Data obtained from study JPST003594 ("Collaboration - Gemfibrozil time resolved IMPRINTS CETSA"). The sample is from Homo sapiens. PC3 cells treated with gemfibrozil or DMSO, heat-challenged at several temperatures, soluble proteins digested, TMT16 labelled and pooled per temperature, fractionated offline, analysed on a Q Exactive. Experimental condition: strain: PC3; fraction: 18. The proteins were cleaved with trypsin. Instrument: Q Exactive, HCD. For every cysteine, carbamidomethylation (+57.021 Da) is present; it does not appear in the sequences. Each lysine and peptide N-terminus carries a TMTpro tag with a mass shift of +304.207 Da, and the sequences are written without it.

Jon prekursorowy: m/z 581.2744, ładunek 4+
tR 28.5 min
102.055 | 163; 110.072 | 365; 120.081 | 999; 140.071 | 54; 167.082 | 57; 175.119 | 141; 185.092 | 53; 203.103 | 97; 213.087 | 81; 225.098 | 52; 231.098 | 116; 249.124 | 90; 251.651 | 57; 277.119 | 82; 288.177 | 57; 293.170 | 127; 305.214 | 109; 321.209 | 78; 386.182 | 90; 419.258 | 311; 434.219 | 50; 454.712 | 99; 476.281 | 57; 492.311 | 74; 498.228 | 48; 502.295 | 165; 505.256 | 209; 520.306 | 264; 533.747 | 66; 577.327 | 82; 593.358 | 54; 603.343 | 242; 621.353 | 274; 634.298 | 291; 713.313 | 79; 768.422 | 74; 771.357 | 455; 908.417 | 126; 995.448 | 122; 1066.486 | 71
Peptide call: NTTFETEEASHHEACVR
Estimated confidence: 0.99
PTMs: only the fixed ones
Monoisotopic mass: 2321.0667 Da
Error: +0.8 ppm
Matched intensity: 91%
Bonds covered: 13 of 16
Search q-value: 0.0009
Taxon: Homo sapiens
Precursor neutral mass: 2321.068 Da
Order not shown by the fragments: T6-E8, C15-V16
Ion assignments: 102.055 (E immonium) | 110.072 (H immonium) | 120.081 (F immonium) | 175.119 (y1) | 185.092 (int(TT-H2O)) | 203.103 (int(TT)) | 213.087 (int(ET-H2O)) | 225.098 (int(SH)) | 231.098 (int(ET)) | 249.124 (int(TF)) | 277.119 (int(FE)) | 305.214 (tag ion) | 386.182 (y6++) | 419.258 (b1) | 434.219 (y3) | 454.712 (y7++) | 492.311 (a2) | 498.228 (y8++) | 502.295 (b2-H2O) | 505.256 (y4) | 520.306 (b2) | 533.747 (y9++) | 593.358 (a3) | 603.343 (b3-H2O) | 621.353 (b3) | 634.298 (y5) | 713.313 (y12++) | 768.422 (b4) | 771.357 (y6) | 908.417 (y7) | 995.448 (y8) | 1066.486 (y9)